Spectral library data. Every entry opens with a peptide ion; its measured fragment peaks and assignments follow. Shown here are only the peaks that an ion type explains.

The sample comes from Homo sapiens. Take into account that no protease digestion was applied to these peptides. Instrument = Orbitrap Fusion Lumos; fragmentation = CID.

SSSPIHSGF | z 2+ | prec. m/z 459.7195
147.076 2 a_2
166.086 3 y_1
175.071 4 b_2
223.107 2 y_2
244.093 6 b_3-18
310.139 2 y_3
329.171 3 y_6(2+)
363.682 100 y_7-18(2+)
372.687 14 y_7(2+)
560.284 2 y_5
609.298 2 b_6
657.336 24 y_6
744.368 23 y_7
753.354 3 b_8
Reliability: near certain, 99%

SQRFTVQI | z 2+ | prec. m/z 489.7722
228.134 4 internal-VQ
242.150 21 y_2-18
243.134 13 y_2-17
260.160 18 y_2
351.189 5 b_6-18(2+)
359.229 6 y_3
360.195 5 b_6(2+)
372.198 8 b_3
415.219 71 b_7-18(2+)
424.225 100 b_7(2+)
519.268 5 b_4
607.346 6 y_5
620.316 18 b_5
719.384 76 b_6
763.446 9 y_6
847.443 25 b_7
Reliability: near certain, 99%

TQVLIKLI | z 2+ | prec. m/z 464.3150
212.103 4 b_2-18
228.134 6 internal-QV
230.113 56 b_2
245.186 16 y_2
329.182 26 b_3
341.218 10 internal-QVL
355.270 6 y_3-18
373.281 24 y_3
389.763 7 b_7-18(2+)
398.768 9 b_7(2+)
442.266 11 b_4
486.364 17 y_4
537.339 4 b_5-18
538.322 4 b_5-17
555.350 30 b_5
599.449 49 y_5
683.444 17 b_6
698.518 100 y_6
796.529 40 b_7
Reliability: near certain, 99%